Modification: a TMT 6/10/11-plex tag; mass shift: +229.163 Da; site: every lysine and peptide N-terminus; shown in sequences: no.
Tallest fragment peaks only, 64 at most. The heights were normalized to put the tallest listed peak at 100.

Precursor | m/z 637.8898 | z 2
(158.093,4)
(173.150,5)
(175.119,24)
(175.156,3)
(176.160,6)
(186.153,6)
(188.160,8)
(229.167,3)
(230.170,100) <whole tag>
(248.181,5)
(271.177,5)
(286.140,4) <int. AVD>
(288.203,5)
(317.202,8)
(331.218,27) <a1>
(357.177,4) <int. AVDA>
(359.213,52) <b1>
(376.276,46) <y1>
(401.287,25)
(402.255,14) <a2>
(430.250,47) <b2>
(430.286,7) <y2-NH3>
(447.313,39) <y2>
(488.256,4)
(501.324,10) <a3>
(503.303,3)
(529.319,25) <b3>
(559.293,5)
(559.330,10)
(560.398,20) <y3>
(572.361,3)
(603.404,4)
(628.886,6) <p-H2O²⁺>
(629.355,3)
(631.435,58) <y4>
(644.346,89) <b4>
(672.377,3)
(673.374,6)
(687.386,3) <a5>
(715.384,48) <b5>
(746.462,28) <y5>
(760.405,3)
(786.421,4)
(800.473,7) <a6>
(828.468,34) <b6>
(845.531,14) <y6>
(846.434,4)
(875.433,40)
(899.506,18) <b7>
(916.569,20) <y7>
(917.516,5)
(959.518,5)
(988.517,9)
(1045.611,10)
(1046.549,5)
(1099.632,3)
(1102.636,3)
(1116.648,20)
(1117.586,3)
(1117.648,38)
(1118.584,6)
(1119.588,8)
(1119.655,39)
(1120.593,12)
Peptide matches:
  EAVDALAK	99%
PTMs: only the fixed ones
Molecular formula: C51[13C]8H101N11[15N]2O17
Monoisotopic mass: 1273.7647 Da
Mass error: +0.2 ppm
Backbone bonds with an ion: 7 of 7
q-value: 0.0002
From protein: Interleukin enhancer-binding factor 2 homolog (CG5641, Q9VG73)
Location: 134-141
Residues whose order the peaks leave open: none

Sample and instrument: Material from Drosophila melanogaster was analysed. Experimental condition: run type: fraction series; strain: w1118; material: thorax (skeletal muscle), male; mixed conditions: age 1 week and 8 weeks; fraction: 11. Proteins were subjected to digestion with trypsin. Fragmentation was carried out by HCD, with Orbitrap Fusion as the instrument.